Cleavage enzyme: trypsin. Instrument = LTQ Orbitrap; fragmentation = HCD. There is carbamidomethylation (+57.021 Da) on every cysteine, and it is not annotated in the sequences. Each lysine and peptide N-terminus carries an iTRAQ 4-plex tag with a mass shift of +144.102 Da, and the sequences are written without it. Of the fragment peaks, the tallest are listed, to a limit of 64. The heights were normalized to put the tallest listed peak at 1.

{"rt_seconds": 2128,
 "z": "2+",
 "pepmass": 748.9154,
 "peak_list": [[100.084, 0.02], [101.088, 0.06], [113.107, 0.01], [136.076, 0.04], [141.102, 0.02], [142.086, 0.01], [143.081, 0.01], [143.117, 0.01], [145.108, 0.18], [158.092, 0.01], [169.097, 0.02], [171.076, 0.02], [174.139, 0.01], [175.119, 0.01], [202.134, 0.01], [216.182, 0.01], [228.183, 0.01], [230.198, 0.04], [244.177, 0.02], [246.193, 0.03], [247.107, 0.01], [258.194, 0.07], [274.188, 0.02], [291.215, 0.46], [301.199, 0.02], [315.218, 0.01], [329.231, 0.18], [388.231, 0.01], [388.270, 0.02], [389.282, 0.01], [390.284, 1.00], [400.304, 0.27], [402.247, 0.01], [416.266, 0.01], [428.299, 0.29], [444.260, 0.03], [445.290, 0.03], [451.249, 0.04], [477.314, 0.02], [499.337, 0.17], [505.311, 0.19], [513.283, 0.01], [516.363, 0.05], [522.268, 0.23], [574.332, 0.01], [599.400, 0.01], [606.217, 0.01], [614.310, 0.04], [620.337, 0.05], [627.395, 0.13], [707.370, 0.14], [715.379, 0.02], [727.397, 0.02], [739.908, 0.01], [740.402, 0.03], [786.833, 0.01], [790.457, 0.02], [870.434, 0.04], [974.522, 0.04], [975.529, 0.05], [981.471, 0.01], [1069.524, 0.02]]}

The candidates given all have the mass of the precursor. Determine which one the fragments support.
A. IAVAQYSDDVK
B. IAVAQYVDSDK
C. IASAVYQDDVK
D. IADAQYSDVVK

IAVAQYSDDVK, candidate A. The b and y ions that match come to 13 for A, 10 for B, 7 for C and 5 for D.

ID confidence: 99%
Annotated peaks: {"390.284": "y2", "291.215": "y1", "428.299": "b3", "400.304": "a3", "505.311": "y3", "145.108": "tag ion", "329.231": "b2", "499.337": "b4", "707.370": "y5", "627.395": "b5", "258.194": "b1", "620.337": "y4", "136.076": "Imm-Y", "870.434": "y6", "230.198": "a1", "740.402": "p-NH3++", "1069.524": "y8", "274.188": "y1-NH3", "790.457": "b6", "599.400": "a5", "739.908": "p-H2O++", "981.471": "y7-NH3"}